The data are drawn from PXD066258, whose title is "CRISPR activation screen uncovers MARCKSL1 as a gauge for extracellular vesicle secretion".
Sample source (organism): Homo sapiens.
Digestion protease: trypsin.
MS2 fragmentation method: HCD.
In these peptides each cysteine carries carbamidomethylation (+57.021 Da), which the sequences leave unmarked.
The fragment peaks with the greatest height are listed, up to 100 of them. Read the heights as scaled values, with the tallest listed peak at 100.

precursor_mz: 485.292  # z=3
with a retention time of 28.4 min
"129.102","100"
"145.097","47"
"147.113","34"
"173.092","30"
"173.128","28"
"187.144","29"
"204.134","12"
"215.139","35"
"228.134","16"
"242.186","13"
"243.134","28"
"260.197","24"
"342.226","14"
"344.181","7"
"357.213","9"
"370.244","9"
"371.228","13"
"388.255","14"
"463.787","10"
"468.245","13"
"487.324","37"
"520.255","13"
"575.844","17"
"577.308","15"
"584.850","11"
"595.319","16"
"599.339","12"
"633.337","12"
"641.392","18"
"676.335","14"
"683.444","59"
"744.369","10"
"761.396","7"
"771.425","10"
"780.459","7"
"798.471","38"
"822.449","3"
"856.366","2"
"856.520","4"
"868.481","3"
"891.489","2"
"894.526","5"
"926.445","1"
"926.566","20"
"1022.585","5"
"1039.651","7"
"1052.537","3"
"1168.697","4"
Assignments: 147.113: y1, 260.197: y2, 388.255: y3, 487.324: y4, 683.444: y6, 342.226: y6(2+), 798.471: y7, 926.566: y8, 463.787: y8(2+), 1039.651: y9, 1168.697: y10, 584.850: y10(2+), 641.392: y11(2+), 173.092: b2, 771.425: b7, 868.481: b8, 129.102: y1-H2O, 242.186: y2-H2O, 370.244: y3-H2O, 371.228: y3-NH3, 780.459: y7-H2O, 575.844: y10-H2O(2+), 145.097: a2, 187.144: internal TL-CO, 215.139: internal TL, 228.134: internal VQ, 243.134: internal LE, 344.181: internal TLE, 357.213: internal IKD
Putative peptide: ATLEIKDPVVQIK
Est. probability: 99%
Elemental formula: C66H116N16O20
Calculated mass: 1452.8552 Da
Share of listed intensity explained: 79%
Backbone bonds with an ion: 11 of 12
Protein: HEAT repeat-containing protein 5A (HEATR5A, Q86XA9)
Species: Homo sapiens
Precursor neutral mass: 1452.854 Da
Stretches of unproven order: A1-T2